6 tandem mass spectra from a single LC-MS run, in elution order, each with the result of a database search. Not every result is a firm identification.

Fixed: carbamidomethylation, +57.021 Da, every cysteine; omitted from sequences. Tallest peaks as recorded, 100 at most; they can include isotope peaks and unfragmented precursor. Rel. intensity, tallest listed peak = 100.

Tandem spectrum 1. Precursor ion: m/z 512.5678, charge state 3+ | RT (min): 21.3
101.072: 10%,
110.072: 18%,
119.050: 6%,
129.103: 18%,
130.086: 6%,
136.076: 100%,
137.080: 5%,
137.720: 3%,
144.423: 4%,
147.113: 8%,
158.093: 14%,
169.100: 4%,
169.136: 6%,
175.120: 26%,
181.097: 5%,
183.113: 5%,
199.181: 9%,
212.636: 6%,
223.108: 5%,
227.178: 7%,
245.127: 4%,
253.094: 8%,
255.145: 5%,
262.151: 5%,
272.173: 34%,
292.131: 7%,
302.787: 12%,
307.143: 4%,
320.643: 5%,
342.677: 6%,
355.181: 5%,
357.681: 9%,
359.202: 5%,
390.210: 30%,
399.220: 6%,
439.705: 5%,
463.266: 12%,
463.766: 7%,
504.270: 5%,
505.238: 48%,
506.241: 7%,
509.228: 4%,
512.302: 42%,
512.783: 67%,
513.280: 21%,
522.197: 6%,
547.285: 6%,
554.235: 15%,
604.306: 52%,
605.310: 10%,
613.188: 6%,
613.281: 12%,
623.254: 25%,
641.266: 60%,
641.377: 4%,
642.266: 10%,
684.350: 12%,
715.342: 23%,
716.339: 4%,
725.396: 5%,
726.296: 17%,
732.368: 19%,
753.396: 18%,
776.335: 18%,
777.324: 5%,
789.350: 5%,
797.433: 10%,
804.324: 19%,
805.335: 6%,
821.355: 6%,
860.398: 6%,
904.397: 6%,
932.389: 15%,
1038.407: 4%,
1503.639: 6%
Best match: NRD(-h2o)EGSYQVDQSR (prob. 55%); else NRDE(-h2o)GSYQVDQSR (prob. 30%); else another sequence or form (prob. 15%)
Positional isomers that this scan does not fully resolve.
Precursor neutral mass: 1534.682 Da
Peaks accounted for (top candidate):
101.07  imm Q
136.08  imm Y
137.08  imm Y isotope
158.09  y(1)-NH3
175.12  y(1)
245.13  y(2)-NH3
262.15  y(2)
292.13  internal YQ
357.68  y(6)-H2O++
390.21  y(3)
439.71  y(7)-NH3++
505.24  y(4)
506.24  y(4) isotope
554.24  b(5)
604.31  y(5)
605.31  y(5) isotope
623.25  b(6)-H2O
641.27  b(6)
642.27  b(6) isotope
715.34  y(6)-NH3
732.37  y(6)
776.34  a(7)
804.32  b(7)
805.34  b(7) isotope
904.40  a(8)
932.39  b(8)

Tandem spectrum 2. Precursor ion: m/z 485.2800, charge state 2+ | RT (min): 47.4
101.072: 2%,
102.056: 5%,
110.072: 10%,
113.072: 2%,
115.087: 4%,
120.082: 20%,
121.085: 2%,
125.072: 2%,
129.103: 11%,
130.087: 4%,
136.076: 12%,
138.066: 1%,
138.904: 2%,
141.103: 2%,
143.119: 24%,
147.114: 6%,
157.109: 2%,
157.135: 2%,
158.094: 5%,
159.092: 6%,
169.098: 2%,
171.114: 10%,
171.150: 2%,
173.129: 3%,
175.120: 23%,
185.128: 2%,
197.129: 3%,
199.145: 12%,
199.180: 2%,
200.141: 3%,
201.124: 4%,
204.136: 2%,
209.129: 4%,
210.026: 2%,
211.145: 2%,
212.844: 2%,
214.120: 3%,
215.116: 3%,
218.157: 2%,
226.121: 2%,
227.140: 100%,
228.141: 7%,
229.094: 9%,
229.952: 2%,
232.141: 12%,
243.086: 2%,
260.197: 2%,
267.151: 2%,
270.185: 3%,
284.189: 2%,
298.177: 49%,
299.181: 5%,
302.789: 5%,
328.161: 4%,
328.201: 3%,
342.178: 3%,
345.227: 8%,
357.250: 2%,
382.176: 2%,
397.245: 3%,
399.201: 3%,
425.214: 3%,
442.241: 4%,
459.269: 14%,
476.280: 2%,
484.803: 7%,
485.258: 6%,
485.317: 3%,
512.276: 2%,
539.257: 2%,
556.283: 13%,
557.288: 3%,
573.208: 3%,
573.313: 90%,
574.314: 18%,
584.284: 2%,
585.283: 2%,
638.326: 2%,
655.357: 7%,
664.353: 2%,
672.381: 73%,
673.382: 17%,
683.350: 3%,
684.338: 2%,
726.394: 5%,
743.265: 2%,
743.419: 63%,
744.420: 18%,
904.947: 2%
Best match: (fo)-VVAVNNIGR (prob. 85%); else another sequence or form (prob. 15%)
Modified residues: formylation on the N-terminus
Precursor error: +5.3 ppm
Precursor neutral mass: 968.545 Da
Peaks accounted for:
143.12  internal VA-CO
157.11  y(1)-H2O
158.09  y(1)-NH3
171.11  internal VA
175.12  y(1)
199.15  a(2)
209.13  b(2)-H2O
214.12  internal VN
215.12  y(2)-NH3
227.14  b(2)
228.14  b(2) isotope
229.09  internal NN
232.14  y(2)
270.19  a(3)
298.18  b(3)
299.18  b(3) isotope
328.16  internal VNN
328.20  y(3)-NH3
342.18  internal NNI
345.23  y(3)
397.25  b(4)
399.20  internal AVNN
442.24  y(4)-NH3
459.27  y(4)
556.28  y(5)-NH3
557.29  y(5)-NH3 isotope
573.31  y(5)
574.31  y(5) isotope
655.36  y(6)-NH3
672.38  y(6)
673.38  y(6) isotope
726.39  y(7)-NH3
743.42  y(7)
744.42  y(7) isotope

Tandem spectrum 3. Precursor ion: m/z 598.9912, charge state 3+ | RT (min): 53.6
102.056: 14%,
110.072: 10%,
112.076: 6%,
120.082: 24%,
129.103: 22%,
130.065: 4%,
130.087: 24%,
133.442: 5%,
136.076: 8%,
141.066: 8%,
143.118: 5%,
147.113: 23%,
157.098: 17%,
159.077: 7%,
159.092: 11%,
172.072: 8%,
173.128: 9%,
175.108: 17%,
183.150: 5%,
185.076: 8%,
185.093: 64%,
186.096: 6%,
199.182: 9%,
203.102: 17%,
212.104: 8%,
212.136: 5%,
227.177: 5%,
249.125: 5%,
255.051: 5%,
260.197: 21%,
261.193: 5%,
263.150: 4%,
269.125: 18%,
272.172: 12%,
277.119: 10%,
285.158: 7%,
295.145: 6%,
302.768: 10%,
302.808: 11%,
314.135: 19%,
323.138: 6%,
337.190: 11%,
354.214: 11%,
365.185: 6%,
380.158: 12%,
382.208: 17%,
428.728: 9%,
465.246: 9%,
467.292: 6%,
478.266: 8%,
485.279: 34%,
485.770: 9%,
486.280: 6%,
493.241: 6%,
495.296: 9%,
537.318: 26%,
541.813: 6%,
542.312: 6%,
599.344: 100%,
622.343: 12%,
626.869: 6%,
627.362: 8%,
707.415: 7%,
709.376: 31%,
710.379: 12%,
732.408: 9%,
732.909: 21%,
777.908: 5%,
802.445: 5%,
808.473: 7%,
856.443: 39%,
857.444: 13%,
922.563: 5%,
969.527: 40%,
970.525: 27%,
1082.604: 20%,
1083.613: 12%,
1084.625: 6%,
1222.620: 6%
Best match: TTEPNGLILFSHGK(fo)PR (prob. 90%)
Modified residues: formylation on K14
Precursor error: +5.2 ppm
Precursor neutral mass: 1793.952 Da
Peaks accounted for:
102.06  imm E
110.07  imm H
120.08  imm F
172.07  internal NG
175.11  a(2)
185.09  b(2)-H2O
186.10  b(2)-H2O isotope
199.18  internal LI-CO
203.10  b(2)
212.10  internal PN
227.18  internal LI
269.13  internal PNG
272.17  y(2)
285.16  internal NGL
314.14  b(3)-H2O
382.21  internal PNGL
428.73  y(7)++
485.28  y(4)
486.28  y(4) isotope
495.30  internal PNGLI
541.81  y(9)++
542.31  y(9)++ isotope
622.34  y(5)
626.87  y(11)++
709.38  y(6)
710.38  y(6) isotope
732.41  y(13)++
856.44  y(7)
857.44  y(7) isotope
969.53  y(8)
970.53  y(8) isotope
1082.60  y(9)
1083.61  y(9) isotope
1084.63  y(9) 2nd isotope

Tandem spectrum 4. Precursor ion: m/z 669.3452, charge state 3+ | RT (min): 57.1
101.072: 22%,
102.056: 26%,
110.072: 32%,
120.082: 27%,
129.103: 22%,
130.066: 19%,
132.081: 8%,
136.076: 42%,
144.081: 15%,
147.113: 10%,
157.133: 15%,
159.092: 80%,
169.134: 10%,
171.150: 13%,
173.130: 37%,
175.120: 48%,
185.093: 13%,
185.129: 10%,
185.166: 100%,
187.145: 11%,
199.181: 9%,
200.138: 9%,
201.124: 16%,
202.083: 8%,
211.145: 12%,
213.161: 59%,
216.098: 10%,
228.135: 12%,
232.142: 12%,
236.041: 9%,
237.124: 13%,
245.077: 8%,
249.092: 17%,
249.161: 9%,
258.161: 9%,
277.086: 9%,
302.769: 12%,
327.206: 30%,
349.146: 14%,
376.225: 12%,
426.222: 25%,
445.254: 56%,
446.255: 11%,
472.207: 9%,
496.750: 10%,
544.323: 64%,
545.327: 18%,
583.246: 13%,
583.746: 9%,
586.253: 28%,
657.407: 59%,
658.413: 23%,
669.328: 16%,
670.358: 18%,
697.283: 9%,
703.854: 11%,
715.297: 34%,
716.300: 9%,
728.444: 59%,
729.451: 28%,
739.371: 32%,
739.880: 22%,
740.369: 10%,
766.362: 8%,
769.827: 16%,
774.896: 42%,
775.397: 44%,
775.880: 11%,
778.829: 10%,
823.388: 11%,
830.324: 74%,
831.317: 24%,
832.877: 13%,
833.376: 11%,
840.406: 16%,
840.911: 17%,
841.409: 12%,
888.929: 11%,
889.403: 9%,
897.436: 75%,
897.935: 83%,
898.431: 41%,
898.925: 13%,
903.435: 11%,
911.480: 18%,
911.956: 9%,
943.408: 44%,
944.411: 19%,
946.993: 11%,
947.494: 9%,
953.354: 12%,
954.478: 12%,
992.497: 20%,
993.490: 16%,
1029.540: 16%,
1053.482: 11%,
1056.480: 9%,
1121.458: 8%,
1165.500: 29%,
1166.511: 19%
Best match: VLNMAAENDANIAIVGNVR with a sodium ion in place of a proton (+21.982 Da) (unlocalised) (prob. 90%)
Precursor neutral mass: 2005.014 Da
Peaks accounted for:
102.06  imm E
175.12  y(1)
185.17  a(2)
213.16  b(2)
327.21  b(3)
445.25  y(4)
446.26  y(4) isotope
544.32  y(5)
545.33  y(5) isotope
657.41  y(6)
658.41  y(6) isotope
703.85  y(13)++
728.44  y(7)
729.45  y(7) isotope
739.37  y(14)++
774.90  y(15)++
775.40  y(15)++ isotope
840.41  y(16)++
840.91  y(16)++ isotope
841.41  y(16)++ 2nd isotope
888.93  y(17)-NH3++
897.44  y(17)++
897.94  y(17)++ isotope
898.43  y(17)++ 2nd isotope
898.93  y(17)++ 3rd isotope
1165.50  b(11)
1166.51  b(11) isotope

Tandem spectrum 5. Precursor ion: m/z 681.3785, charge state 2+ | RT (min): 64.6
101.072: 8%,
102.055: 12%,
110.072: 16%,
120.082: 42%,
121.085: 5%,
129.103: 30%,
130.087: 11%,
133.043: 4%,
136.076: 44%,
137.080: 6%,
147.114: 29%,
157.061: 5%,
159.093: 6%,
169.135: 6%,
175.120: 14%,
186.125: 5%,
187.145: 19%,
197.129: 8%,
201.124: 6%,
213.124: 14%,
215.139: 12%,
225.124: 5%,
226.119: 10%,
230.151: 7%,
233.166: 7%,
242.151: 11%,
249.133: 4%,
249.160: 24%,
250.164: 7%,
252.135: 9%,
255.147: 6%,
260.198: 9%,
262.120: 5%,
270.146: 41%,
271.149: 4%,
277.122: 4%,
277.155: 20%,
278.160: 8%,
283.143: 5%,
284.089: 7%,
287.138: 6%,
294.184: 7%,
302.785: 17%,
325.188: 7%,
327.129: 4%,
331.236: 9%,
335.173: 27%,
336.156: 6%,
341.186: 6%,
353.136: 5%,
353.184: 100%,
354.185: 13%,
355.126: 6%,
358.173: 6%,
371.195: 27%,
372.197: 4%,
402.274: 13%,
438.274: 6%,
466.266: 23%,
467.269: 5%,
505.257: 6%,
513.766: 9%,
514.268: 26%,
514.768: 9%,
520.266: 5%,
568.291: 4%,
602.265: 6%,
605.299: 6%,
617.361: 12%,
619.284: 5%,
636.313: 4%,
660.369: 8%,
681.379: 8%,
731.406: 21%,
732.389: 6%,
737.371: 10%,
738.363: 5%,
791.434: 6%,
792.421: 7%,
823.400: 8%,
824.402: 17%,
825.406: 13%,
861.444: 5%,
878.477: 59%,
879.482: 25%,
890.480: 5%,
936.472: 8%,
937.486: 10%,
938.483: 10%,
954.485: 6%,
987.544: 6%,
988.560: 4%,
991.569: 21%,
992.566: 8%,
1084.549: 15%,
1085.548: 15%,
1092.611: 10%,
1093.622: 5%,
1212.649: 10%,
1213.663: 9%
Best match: (fo)-QLTIFNSQAAIK (prob. 90%)
Modified residues: formylation on the N-terminus
Precursor error: +5.4 ppm
Precursor neutral mass: 1360.742 Da
Peaks accounted for:
101.07  imm Q
120.08  imm F
121.09  imm F isotope
129.10  y(1)-H2O
130.09  y(1)-NH3
147.11  y(1)
157.06  b(1)
187.15  internal LT-CO
197.13  internal LT-H2O
215.14  internal LT
242.15  a(2)
252.14  b(2)-H2O
260.20  y(2)
262.12  internal FN
270.15  b(2)
271.15  b(2) isotope
287.14  internal SQA
331.24  y(3)
353.18  b(3)-H2O
354.19  b(3)-H2O isotope
358.17  internal SQAA
371.20  b(3)
372.20  b(3) isotope
402.27  y(4)
466.27  b(4)-H2O
467.27  b(4)-H2O isotope
617.36  y(6)
681.38  precursor++
731.41  y(7)
861.44  y(8)-NH3
878.48  y(8)
879.48  y(8) isotope
991.57  y(9)
992.57  y(9) isotope
1084.55  b(10)-H2O
1085.55  b(10)-H2O isotope
1092.61  y(10)
1093.62  y(10) isotope

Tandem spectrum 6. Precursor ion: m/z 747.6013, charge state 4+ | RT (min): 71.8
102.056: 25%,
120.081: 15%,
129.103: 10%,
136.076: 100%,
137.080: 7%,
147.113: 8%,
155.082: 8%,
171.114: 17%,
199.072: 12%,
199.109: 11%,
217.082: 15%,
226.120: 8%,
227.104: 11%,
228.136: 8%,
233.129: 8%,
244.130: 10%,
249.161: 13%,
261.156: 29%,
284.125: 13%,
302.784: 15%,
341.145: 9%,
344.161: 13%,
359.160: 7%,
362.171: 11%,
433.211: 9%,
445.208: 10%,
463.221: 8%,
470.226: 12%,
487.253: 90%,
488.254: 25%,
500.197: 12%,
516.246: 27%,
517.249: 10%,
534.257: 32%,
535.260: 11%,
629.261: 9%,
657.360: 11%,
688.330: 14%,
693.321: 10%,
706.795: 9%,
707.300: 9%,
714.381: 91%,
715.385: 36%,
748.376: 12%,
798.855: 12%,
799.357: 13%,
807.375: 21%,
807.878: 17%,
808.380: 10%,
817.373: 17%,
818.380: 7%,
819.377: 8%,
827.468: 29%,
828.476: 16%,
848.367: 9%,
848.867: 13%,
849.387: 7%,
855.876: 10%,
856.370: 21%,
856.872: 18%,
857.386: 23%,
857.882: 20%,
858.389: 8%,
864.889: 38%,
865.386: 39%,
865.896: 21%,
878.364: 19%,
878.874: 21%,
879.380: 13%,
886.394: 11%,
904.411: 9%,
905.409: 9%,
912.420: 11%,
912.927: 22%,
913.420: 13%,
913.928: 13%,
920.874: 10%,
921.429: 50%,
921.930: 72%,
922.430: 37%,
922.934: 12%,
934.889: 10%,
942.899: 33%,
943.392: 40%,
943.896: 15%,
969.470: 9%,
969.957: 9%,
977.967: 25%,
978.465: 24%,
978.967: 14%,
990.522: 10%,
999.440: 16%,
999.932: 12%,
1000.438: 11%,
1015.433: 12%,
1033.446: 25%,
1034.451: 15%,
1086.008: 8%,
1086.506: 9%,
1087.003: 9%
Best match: TPYTAPGESEILDLDDELYLGGLPENK and a calcium ion in place of two protons (+37.947 Da), position not fixed by the fragments (prob. 90%)
Precursor neutral mass: 2986.376 Da
Peaks accounted for:
102.06  imm E
129.10  y(1)-H2O
136.08  imm Y
137.08  imm Y isotope
147.11  y(1)
155.08  internal PG
171.11  a(2)
199.07  internal ES-H2O
199.11  b(2)
217.08  internal ES
226.12  internal APG
227.10  internal PE
228.14  internal LGG
244.13  y(4)++
261.16  y(2)
284.13  internal PGE
341.15  internal PEN
344.16  b(3)-H2O
362.17  b(3)
433.21  internal PYTA
445.21  b(4)-H2O
463.22  b(4)
470.23  y(4)-NH3
487.25  y(4)
488.25  y(4) isotope
500.20  internal PGESE
516.25  b(5)-H2O
517.25  b(5)-H2O isotope
534.26  b(5)
535.26  b(5) isotope
657.36  y(6)
688.33  b(7)
693.32  y(12)++
714.38  y(7)
715.39  y(7) isotope
798.86  y(14)-NH3++
799.36  b(8)-H2O
807.38  y(14)++
807.88  y(14)++ isotope
808.38  y(14)++ 2nd isotope
817.37  b(8)
818.38  b(8) isotope
819.38  b(8) 2nd isotope
827.47  y(8)
828.48  y(8) isotope
855.88  y(15)-H2O++
856.37  y(15)-NH3++
856.87  y(15)-NH3++ isotope
864.89  y(15)++
865.39  y(15)++ isotope
886.39  b(9)-H2O
904.41  b(9)
905.41  b(9) isotope
912.42  y(16)-H2O++
912.93  y(16)-NH3++
921.43  y(16)++
921.93  y(16)++ isotope
922.43  y(16)++ 2nd isotope
922.93  y(16)++ 3rd isotope
969.47  y(17)-NH3++
977.97  y(17)++
978.47  y(17)++ isotope
978.97  y(17)++ 2nd isotope
990.52  y(9)
1015.43  b(10)-H2O
1033.45  b(10)
1034.45  b(10) isotope
1086.01  y(19)++
1086.51  y(19)++ isotope
1087.00  y(19)++ 2nd isotope

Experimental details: The study's record names Mus musculus and Rattus norvegicus. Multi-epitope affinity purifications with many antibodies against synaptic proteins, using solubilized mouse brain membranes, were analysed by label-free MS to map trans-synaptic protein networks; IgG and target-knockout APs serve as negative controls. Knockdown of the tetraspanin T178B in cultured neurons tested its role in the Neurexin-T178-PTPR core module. Brain or neuron membrane fractions solubilized in CL-91, affinity-purified, run briefly on SDS-PAGE, lanes cut in two sections, in-gel trypsin digest; nanoLC C18, acetic acid/acetonitrile gradient, Orbitrap Elite (CID top10) or Q Exactive HF-X (HCD top25), positive mode. Cleaved with trypsin. Spectra were acquired by HCD fragmentation.